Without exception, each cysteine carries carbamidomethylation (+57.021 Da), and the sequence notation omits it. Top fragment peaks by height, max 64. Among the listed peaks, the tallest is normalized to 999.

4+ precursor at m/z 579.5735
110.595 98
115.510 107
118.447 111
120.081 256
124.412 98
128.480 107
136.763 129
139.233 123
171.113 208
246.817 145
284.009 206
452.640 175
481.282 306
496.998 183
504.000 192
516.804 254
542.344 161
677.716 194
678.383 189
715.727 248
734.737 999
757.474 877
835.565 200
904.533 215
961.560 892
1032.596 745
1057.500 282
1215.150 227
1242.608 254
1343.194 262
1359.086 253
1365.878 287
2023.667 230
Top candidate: LGDAQEMRAVVLAGFGGLNKLR
Chance of being right: 90%
Modifications: none
Molecular formula: C101H171N31O29S
Monoisotopic mass: 2314.2580 Da
Mass error: +3.0 ppm
Explained intensity: 54%
Bond coverage: 6 of 21
Source protein: Synaptic vesicle membrane protein VAT-1 homolog-like (VAT1L, Q9HCJ6)
Taxon: Homo sapiens
Fragment ions:
F immonium	120.081
b_2	171.113
y_9++	481.282
y_10++	516.804
y_20+++	715.727
y_21+++	734.737
y_7	757.474
y_8	904.533
y_9	961.560
y_10	1032.596

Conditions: Taxon: Homo sapiens. The proteins had been digested by trypsin. Tandem mass spectra were obtained by HCD.